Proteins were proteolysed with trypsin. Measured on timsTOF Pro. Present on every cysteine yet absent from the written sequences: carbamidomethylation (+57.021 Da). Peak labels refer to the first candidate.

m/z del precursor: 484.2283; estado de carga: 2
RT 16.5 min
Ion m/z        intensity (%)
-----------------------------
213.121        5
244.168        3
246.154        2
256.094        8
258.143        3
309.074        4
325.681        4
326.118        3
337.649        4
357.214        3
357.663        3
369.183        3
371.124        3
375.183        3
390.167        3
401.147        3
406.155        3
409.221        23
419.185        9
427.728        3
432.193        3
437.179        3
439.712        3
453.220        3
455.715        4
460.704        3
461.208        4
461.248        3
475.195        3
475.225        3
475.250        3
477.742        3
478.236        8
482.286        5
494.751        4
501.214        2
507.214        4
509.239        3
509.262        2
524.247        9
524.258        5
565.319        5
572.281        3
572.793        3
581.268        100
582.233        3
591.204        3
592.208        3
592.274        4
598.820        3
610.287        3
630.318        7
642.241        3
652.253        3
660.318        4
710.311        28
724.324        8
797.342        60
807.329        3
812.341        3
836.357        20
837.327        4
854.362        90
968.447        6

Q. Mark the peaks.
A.
| m/z | ion |
|---|---|
| 246.154 | y2 |
| 409.221 | y3 |
| 524.247 | y4 |
| 581.268 | y5 |
| 710.311 | y6 |
| 797.342 | y7 |
| 854.362 | y8 |
| 258.143 | b3 |
| 507.214 | y4-NH3 |
| 390.167 | y7-H2O^2 |
| 836.357 | y8-H2O |
| 475.225 | precursor-H2O^2 |

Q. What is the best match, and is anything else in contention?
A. LGSEGDYAR, high, 99%
Probable co-eluting peptide: ELHETNPM[Oxidation]LGHR, charge 3, m/z 483.90; its peaks: y4 482.286, b4 509.239, b5 610.287, b6 724.324